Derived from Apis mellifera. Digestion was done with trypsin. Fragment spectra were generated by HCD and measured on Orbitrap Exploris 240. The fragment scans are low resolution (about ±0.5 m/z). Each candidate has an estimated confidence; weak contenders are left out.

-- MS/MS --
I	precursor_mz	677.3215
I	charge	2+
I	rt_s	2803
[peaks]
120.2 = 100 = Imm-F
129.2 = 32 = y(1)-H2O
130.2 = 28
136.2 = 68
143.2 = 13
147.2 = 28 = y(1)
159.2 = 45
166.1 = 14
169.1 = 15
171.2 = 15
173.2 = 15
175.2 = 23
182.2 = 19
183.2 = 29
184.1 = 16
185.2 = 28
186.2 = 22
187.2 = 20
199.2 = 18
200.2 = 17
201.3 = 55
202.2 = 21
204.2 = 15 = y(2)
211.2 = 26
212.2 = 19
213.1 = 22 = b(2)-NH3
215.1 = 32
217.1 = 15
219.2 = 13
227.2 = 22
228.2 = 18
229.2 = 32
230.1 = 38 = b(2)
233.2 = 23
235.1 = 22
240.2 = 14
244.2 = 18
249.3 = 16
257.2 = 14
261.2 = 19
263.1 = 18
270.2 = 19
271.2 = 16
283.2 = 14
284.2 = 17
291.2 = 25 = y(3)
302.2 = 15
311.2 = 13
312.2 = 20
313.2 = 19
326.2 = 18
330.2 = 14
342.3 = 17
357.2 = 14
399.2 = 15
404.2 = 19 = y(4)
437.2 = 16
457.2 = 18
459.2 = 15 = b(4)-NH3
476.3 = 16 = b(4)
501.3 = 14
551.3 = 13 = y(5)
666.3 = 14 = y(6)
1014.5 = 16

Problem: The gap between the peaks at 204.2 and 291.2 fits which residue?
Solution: Here the gap is 87.0, a match for serine (S) with its residue mass of 87.0.

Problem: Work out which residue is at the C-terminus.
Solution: Lysine, written K.

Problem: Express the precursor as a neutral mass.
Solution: Neutral mass = 2 × (m/z − 1.00728) = 1352.628 Da.

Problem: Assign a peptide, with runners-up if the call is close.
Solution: NDMDIVDFISGK, probability 99%